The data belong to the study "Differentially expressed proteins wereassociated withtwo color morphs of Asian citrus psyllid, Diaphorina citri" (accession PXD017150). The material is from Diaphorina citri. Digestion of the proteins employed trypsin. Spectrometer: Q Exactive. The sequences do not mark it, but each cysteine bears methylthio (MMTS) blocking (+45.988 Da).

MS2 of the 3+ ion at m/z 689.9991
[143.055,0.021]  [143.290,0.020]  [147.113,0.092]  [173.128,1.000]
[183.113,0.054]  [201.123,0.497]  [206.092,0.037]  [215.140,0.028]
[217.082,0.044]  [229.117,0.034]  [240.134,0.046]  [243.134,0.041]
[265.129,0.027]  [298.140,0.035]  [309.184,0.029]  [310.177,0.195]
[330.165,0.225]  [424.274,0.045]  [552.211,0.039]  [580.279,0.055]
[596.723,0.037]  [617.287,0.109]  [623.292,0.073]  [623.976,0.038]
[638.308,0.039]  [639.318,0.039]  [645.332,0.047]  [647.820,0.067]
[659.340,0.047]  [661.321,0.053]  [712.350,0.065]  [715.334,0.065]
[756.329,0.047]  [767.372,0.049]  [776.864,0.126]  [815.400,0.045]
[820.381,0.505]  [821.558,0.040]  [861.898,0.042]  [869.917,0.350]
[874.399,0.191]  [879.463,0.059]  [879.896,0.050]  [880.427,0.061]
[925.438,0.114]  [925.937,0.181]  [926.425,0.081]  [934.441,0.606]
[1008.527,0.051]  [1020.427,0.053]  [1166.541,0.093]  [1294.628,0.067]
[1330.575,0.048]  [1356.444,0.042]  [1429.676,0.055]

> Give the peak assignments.
147.11 is y1+ +K, 310.18 is y2+ +Y, 1166.54 is y9+, 1294.63 is y10+ +K, 647.82 is y10++, 712.35 is y11++ +E, 776.86 is y12++ +E, 820.38 is y13++ +S, 869.92 is y14++ +V, 580.28 is y14+++, 934.44 is y15++ +E, 623.29 is y15+++, 201.12 is b2+ +SL, 330.17 is b3+ +E, 815.40 is b14++, 879.90 is b15++ +E, 639.32 is y10-NH3++, 925.44 is y15-H2O++, 925.94 is y15-NH3++, 183.11 is b2-H2O+, 756.33 is b7-H2O+, 173.13 is a2+, 215.14 is int(LE-CO), 217.08 is int(SE), 229.12 is int(EV), 243.13 is int(LE)

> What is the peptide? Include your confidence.
SLEVSEEKANQREEEYK (high)